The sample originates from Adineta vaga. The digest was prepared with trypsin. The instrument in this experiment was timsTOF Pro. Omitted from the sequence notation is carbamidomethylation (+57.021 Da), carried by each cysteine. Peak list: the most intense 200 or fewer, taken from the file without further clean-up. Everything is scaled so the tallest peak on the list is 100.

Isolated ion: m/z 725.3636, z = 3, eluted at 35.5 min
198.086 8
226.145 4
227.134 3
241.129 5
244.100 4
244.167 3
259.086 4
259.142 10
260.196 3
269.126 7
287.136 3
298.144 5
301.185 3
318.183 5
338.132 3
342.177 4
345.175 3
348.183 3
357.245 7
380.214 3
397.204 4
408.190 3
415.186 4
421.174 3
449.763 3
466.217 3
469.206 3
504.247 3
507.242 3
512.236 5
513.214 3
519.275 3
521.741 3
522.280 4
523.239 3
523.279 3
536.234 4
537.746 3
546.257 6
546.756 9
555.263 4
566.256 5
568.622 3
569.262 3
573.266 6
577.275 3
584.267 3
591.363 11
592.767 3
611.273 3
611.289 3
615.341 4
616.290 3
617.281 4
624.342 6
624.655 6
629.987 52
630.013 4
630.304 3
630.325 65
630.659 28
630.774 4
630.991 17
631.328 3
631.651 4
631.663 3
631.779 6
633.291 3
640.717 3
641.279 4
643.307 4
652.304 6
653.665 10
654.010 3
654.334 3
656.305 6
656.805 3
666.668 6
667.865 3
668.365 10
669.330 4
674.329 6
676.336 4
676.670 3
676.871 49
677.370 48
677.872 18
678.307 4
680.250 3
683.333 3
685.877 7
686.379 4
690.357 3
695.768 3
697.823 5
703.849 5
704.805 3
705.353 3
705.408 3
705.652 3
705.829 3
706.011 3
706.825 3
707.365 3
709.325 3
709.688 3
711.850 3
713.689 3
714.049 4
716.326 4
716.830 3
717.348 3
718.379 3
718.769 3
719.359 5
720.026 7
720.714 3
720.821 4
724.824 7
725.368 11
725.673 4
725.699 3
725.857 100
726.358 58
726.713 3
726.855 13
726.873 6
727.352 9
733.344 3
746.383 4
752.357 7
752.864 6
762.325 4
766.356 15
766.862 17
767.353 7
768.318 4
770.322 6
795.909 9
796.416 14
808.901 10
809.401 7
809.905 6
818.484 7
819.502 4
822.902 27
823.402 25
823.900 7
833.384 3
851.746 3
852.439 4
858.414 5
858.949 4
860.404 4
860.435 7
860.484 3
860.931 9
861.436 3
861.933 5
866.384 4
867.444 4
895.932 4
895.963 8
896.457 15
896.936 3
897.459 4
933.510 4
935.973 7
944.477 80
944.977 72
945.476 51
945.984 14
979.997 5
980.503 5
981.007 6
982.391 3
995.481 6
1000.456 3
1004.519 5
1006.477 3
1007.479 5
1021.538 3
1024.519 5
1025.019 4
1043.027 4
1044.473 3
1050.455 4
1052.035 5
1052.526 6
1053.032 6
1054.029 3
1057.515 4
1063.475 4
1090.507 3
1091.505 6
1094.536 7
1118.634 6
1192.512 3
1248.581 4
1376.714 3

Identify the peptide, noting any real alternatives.
AGSAPAEVDEEGKDINPHIPK
Probability: 99%
Also possible: n/a

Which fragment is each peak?
198.086 [b3-H2O] | 244.167 [y2] | 259.142 [a4] | 269.126 [b4-H2O] | 287.136 [b4] | 357.245 [y3] | 415.186 [internal AEVD] | 512.236 [internal PAEVD] | 566.256 [b7-H2O] | 584.267 [b7] | 591.363 [y5] | 615.341 [y11-H2O++] | 624.342 [y11++] | 641.279 [internal PAEVDE] | 653.665 [y18+++] | 683.333 [b8] | 705.408 [y6] | 719.359 [precursor-H2O+++] | 725.368 [precursor+++] | 725.699 [precursor+++ isotope] | 746.383 [y13++] | 795.909 [y14++] | 796.416 [y14++ isotope] | 818.484 [y7] | 860.435 [y15++] | 860.931 [y15++ isotope] | 861.436 [y15++ 2nd isotope] | 861.933 [y15++ 3rd isotope] | 895.963 [y16++] | 896.457 [y16++ isotope] | 933.510 [y8] | 935.973 [y17-NH3++] | 944.477 [y17++] | 944.977 [y17++ isotope] | 945.476 [y17++ 2nd isotope] | 945.984 [y17++ 3rd isotope] | 979.997 [y18++] | 980.503 [y18++ isotope] | 981.007 [y18++ 2nd isotope] | 1043.027 [y20-H2O++] | 1052.035 [y20++] | 1118.634 [y10] | 1376.714 [y12]